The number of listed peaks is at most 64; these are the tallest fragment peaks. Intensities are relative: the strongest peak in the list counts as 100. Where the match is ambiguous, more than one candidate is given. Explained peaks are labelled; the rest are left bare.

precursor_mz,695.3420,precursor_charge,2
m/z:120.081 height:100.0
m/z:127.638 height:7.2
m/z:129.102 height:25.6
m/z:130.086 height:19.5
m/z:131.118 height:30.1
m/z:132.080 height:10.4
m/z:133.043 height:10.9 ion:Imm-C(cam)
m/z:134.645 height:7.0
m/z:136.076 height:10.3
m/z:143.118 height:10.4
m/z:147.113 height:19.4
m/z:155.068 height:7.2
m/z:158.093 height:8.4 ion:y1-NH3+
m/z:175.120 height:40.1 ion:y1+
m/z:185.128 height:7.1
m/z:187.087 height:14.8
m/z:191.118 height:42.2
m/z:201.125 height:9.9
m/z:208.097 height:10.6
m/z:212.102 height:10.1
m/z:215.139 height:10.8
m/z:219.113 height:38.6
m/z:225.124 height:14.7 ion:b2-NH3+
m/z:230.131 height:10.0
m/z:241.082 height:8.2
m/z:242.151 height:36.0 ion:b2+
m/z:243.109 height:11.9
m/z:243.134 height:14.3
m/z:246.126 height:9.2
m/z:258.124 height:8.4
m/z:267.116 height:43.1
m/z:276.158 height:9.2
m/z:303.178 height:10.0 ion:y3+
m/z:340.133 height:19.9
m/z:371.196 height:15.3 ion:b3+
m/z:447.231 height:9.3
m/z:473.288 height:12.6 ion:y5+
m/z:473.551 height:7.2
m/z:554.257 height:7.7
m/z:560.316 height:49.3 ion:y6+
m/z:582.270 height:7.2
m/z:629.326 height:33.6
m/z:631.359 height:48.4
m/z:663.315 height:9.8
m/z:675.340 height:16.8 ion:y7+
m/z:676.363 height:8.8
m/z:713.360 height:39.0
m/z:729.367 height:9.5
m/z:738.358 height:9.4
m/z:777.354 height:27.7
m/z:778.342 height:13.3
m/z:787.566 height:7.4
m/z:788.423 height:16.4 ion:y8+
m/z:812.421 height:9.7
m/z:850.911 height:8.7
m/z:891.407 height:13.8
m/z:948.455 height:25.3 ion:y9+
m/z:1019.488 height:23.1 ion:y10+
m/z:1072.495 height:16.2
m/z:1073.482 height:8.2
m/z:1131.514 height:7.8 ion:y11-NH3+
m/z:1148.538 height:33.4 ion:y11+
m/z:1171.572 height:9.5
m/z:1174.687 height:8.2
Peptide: LQEAC[Carbamidomethyl]LDSGIAGR (0.99)
PTMs: carbamidomethylation on C5 | Monoisotopic mass: 1388.6718 Da | Precursor mass error: -1.7 ppm | Protein: Phage repressor protein (PMI1727, B4EZ24) | Species: Proteus mirabilis | Order taken from the database: L1-Q2, G9-I10, A11-G12

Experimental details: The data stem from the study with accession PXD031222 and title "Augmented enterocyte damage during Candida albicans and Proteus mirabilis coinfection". Organisms in this study: Candida albicans and Proteus mirabilis HI4320. The sample: strain: HI4320; medium: KBM cell culture medium; treatment: none (unconditioned medium); time: 5 h. Proteins were subjected to digestion with trypsin. The peptides were measured on Q Exactive HF.